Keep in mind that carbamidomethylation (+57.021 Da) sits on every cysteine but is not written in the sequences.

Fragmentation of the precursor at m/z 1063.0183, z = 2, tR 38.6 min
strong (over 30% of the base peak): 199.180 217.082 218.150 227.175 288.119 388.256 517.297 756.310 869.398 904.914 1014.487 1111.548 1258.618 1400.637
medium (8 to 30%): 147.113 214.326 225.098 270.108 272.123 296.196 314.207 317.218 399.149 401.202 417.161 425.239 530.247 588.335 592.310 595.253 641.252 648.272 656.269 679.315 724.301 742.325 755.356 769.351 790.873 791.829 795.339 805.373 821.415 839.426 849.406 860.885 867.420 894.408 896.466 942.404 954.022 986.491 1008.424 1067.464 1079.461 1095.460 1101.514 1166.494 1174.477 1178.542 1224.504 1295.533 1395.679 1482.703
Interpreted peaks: y1 (147.113), a2 (199.180), internal SE (217.082), y2 (218.150), internal SH (225.098), b2 (227.175), internal SEA-H2O (270.108), internal AEA (272.123), internal SEA (288.119), b3-H2O (296.196), b3 (314.207), y3 (317.218), y4 (388.256), internal ISEA (401.202), internal SEAE (417.161), b4-H2O (425.239), y5 (517.297), y6 (588.335), b14²⁺ (769.351), a8 (839.426), b8-H2O (849.406), b16-NH3²⁺ (860.885), b8 (867.420), b16²⁺ (869.398), y9 (896.466), b17²⁺ (904.914), a9 (986.491), b9 (1014.487), b10 (1101.514), y11 (1111.548), y12 (1258.618), y13 (1395.679), b13 (1400.637), y14 (1482.703)
Suggested sequence: LISEAESHFSQGNHAEAVAK - confident, 99%
Precursor mass error: -0.7 ppm
Matched intensity: 67%
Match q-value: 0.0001
Residues the ladder does not order: E4-E6, G12-N13

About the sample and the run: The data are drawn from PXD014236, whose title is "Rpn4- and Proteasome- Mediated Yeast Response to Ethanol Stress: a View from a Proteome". Sample species: Saccharomyces cerevisiae. Baker's yeast strains (wild type, RPN4 deletion, and reduced-proteasome PRE1 promoter mutant) were exposed briefly to ethanol. The proteomes were compared to see how the ubiquitin-proteasome system and Rpn4 shape the ethanol stress response. Enzyme used for proteolysis: trypsin. For these measurements the instrument was Q Exactive HF.